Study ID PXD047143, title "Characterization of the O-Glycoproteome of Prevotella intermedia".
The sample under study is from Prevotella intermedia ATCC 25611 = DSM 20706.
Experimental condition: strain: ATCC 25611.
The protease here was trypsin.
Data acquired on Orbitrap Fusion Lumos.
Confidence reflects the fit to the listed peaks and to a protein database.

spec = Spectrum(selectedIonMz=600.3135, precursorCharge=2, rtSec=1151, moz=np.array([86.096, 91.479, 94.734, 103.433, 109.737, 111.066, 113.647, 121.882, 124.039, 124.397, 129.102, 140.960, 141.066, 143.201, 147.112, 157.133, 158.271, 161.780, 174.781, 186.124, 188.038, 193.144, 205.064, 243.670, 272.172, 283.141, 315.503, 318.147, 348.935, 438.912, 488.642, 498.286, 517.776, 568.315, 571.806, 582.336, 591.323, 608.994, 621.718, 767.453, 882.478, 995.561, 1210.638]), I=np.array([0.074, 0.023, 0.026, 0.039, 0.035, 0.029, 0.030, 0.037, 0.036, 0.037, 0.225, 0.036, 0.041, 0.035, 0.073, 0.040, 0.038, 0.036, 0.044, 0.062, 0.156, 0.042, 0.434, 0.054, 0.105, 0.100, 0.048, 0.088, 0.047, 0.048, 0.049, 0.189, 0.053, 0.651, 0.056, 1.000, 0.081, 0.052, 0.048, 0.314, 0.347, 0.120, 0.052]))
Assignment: GM[Oxidation]IDGKPVNPR
ID confidence: 99%
Modified residues: oxidation on M2 | Molecular formula: C50H86N16O16S | Theoretical neutral mass: 1198.6128 Da | Share of listed intensity explained: 68% | Bonds covered: 6 of 10 | Cleavage: one end was not made by the enzyme | Order taken from the database: G5-K6, P7-N9, P10-R11
Peak annotations: 86.096: imm(L/I), 141.066: b2-CH4SO, 186.124: internal GK, 205.064: b2, 272.172: y2, 318.147: b3, 498.286: y9²⁺, 568.315: precursor-CH4SO²⁺, 571.806: y10²⁺, 582.336: y5, 767.453: y7, 882.478: y8, 995.561: y9